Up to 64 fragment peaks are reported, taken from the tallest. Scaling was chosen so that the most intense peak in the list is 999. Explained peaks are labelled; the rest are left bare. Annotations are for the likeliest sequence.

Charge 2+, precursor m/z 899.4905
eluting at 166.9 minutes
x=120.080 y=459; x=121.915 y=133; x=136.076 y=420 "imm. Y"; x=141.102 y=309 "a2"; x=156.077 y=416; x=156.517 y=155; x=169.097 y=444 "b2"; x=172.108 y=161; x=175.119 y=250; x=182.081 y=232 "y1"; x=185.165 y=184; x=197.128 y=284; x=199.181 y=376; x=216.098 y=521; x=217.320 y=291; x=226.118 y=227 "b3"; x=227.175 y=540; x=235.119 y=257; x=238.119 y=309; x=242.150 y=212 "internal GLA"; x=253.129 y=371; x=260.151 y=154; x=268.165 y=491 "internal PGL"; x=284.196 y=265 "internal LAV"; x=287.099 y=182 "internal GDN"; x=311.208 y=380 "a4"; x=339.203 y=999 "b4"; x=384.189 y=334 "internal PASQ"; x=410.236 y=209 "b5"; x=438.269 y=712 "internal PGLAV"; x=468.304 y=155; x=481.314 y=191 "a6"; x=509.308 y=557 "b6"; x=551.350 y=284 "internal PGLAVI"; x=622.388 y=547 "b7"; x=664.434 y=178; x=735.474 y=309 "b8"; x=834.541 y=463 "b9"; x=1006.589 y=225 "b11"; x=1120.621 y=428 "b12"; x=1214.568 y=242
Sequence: APGLAVILVGDNPASQIY
Assignment confidence: 0.99
Monoisotopic mass: 1796.9672 Da | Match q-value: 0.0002 | Protein: Bifunctional protein FolD (folD, B4F1G5) | Protein positions: 33-50 | Precursor neutral mass: 1796.966 Da | Peptide ends: one end was not made by the enzyme | Order not fixed by the main ion series: A1-P2, G10-D11, P13-I17

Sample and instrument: The study covers Candida albicans and Proteus mirabilis HI4320. Conditions of this sample: strain: HI4320; medium: KBM cell culture medium; treatment: none (unconditioned medium); time: 5 h. Protein digestion was performed with trypsin. MS/MS acquired on Q Exactive HF.